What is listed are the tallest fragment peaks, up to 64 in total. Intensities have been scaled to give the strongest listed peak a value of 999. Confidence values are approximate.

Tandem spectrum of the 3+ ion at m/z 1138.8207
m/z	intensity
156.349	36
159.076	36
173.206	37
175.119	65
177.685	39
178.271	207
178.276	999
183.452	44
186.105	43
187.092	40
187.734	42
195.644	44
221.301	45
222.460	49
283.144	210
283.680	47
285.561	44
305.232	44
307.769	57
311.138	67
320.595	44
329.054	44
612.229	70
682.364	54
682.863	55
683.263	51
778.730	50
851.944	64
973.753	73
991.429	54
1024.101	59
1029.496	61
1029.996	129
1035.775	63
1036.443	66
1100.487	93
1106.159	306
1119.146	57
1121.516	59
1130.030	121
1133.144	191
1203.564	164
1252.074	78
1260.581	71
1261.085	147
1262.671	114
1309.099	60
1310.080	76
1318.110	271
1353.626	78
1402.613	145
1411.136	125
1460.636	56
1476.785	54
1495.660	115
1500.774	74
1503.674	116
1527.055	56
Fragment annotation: {"1106.159": "p-H3PO4+++", "283.144": "a2", "1133.144": "p-NH3+++", "1203.564": "y20-H3PO4++", "1261.085": "y21-H3PO4++ isotope", "1029.996": "y17-NH3++ isotope", "1130.030": "y19-H3PO4++", "1503.674": "y26-H3PO4++", "1262.671": "y10", "1500.774": "y12", "1260.581": "y21-H3PO4++", "612.229": "b5", "311.138": "b2", "175.119": "y1", "851.944": "y14++", "1029.496": "y17-NH3++", "682.863": "y11++ isotope", "682.364": "y11++", "683.263": "b6"}
Sequence: FYGEDANNFS(ph)DQDETTHTFKEENVELVR (80%); alternatively FYGEDANNFSDQDET(ph)THTFKEENVELVR (5%); alternatively none of these (15%)
Protein match: RNA polymerase-associated protein LEO1 (LEO1, P38439)
Taxon: Saccharomyces cerevisiae

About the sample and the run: Derived from Saccharomyces cerevisiae. Conditions of this sample: material: purified proteins (cohesin, Tof1-Csm3, Chl1); treatment: with Mrc1; extract: size exclusion chromatography crosslink enrichment; fraction: SEC fraction 7. Cleaved with trypsin. The data come from Orbitrap Fusion Lumos.